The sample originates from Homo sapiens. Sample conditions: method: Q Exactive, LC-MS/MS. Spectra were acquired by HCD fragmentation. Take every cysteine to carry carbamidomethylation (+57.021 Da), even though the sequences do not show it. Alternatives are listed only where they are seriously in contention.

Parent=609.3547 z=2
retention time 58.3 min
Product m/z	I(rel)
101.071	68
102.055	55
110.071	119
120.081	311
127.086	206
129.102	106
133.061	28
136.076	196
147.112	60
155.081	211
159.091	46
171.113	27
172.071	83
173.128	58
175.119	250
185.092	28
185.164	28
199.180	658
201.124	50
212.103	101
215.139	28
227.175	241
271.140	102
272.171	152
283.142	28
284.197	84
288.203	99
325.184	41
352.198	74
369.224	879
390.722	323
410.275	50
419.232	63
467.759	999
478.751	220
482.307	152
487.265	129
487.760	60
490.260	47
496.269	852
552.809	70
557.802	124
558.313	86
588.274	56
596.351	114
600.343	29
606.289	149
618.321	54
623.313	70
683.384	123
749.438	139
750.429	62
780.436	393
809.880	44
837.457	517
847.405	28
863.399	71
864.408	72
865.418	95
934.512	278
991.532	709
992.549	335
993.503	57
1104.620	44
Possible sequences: {"LLGPGPSNLPPR": "99%"}
Theoretical neutral mass: 1216.6928 Da
Explained intensity: 71%
Backbone bonds with an ion: 11 of 11
Organism: Homo sapiens
Neutral mass: 1216.695 Da
Peak identities:
467.759: y9(2+)
369.224: y3
496.269: y10(2+)
991.532: y10
199.180: a2
837.457: y8
780.436: y7
390.722: y7(2+)
934.512: y9
175.119: y1
227.175: b2
155.081: internal-GP
127.086: internal-GP-28
482.307: y4
272.171: y2
487.265: y10-18(2+)
683.384: y6
596.351: y5
212.103: internal-GPG
284.197: b3
352.198: y3-17
552.809: y11(2+)
419.232: y8(2+)
487.760: y10-17(2+)
1104.620: y11
325.184: internal-NLP
600.343: parent-18(2+)
185.092: internal-PS
171.113: internal-LG